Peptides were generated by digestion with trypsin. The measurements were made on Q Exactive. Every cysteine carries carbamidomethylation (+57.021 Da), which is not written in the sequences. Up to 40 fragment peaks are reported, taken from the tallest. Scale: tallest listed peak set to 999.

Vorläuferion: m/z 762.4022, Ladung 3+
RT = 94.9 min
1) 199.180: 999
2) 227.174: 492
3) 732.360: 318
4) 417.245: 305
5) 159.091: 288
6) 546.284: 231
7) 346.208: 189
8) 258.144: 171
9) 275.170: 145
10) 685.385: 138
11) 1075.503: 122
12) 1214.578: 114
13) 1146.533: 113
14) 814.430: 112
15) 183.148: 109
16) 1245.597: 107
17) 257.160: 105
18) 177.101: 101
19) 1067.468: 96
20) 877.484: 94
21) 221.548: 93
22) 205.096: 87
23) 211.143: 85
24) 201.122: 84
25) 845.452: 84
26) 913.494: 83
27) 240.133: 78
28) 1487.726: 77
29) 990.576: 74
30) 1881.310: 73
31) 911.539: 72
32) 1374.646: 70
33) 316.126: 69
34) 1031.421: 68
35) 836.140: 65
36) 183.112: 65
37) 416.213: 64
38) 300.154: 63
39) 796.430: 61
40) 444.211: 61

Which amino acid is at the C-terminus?
Lysine, K.

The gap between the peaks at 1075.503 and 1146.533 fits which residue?
Gap: 71.030 | Match: alanine (A) | Residue mass: 71.037

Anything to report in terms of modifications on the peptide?
None.

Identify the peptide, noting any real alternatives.
LLADSGLKLEVADDLWEAAQK (99%)

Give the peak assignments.
159.091 (imm(W)); 199.180 (a2); 227.174 (b2); 257.160 (y2-H2O); 258.144 (y2-NH3); 275.170 (y2); 300.154 (internal LAD); 316.126 (internal WE); 346.208 (y3); 417.245 (y4); 546.284 (y5); 732.360 (y6); 845.452 (y7); 911.539 (b9); 1075.503 (y9); 1146.533 (y10); 1245.597 (y11); 1374.646 (y12); 1487.726 (y13)

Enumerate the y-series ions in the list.
y2, y3, y4, y5, y6, y7, y9, y10, y11, y12 and y13.